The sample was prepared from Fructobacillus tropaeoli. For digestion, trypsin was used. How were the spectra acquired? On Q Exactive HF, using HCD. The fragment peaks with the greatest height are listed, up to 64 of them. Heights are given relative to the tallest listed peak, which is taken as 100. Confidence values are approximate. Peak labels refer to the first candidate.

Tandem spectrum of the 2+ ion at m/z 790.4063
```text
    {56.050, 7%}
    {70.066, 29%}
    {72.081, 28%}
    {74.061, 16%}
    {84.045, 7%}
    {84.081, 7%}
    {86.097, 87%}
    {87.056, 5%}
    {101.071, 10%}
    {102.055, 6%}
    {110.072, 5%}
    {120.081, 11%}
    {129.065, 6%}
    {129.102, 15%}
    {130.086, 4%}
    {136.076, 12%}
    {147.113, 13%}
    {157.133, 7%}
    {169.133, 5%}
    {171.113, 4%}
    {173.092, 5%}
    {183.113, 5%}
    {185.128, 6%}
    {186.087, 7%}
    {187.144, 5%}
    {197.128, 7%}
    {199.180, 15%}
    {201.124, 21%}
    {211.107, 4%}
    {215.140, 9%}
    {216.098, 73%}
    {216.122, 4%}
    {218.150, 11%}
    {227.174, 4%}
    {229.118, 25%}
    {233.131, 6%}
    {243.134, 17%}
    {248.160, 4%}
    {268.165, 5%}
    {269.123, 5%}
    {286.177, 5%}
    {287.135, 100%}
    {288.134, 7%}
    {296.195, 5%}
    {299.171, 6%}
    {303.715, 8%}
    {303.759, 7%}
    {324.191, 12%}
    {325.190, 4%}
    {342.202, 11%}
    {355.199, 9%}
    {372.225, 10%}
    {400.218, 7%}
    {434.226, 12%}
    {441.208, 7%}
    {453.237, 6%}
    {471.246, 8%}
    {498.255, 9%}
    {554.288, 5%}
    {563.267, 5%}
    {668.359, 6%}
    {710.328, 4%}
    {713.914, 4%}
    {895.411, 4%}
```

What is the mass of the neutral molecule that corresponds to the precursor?
It comes to 1578.798 Da, via (m/z − 1.00728) × 2.

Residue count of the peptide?
Residues: 15.

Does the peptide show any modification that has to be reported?
None to report.

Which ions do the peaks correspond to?
y1 +K 147.113
y2 +A 218.150
y4 +TD 434.226
y5 +E 563.267
y6 +F 710.328
y8 +GQ 895.411
b2 +TN 216.098
b3 +A 287.135
b4 +I 400.218
y1-18 129.102
y1-17 130.086
y2-17 201.124
b3-18 269.123
b6-18 554.288
b7-17 668.359
a1 74.061
a4 372.225
internal-AI-28 157.133
internal-LG 171.113
internal-TA 173.092
internal-AI 185.128
internal-NA 186.087
internal-IT-28 187.144
internal-IT-18 197.128
internal-IT 215.140
internal-AIT-18 268.165
internal-AIT 286.177
internal-NAI 299.171
imm(E-18) 84.045
imm(K-17) 84.081
imm(L/I) 86.097
imm(N) 87.056
imm(Q) 101.071
imm(E) 102.055
imm(F) 120.081

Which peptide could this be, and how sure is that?
TNAITALGQFETDAK (confidence 90%)

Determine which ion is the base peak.
It is b3 at m/z 287.135: the first 3 residues (TNA), charge 1+.

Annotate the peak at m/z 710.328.
m/z 710.328: y6, the last 6 residues (FETDAK), charge 1+.